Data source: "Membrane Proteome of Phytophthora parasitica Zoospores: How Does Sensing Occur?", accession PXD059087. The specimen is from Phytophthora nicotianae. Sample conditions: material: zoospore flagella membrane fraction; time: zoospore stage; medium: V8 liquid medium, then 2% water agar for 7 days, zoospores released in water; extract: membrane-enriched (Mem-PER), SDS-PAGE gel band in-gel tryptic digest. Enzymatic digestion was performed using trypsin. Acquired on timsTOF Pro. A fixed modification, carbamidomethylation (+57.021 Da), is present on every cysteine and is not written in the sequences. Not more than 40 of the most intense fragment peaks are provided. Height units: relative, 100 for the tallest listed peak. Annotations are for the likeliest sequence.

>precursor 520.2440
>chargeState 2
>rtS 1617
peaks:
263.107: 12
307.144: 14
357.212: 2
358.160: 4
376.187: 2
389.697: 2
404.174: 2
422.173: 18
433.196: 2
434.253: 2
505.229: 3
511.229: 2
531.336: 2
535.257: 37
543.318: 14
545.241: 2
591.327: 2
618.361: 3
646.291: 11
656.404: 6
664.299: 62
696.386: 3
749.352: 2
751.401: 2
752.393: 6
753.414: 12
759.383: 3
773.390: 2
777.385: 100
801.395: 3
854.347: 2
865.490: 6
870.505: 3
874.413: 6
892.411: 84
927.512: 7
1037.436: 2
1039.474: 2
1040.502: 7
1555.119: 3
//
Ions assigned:
263.107	b2
307.144	y2
358.160	DLE internal
376.187	b3
422.173	y3
505.229	b4
535.257	y4
646.291	y5-H2O
664.299	y5
777.385	y6
892.411	y7
1039.474	prec
Shortlist: {"FDLELDCK": "high, 99%"}
Formula: C45H70N10O16S | Monoisotopic mass: 1038.4692 Da | Precursor mass error: +4.1 ppm | Matched intensity: 77% | Bonds covered: 6 of 7 | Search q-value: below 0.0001 | Order not fixed by the main ion series: C7-K8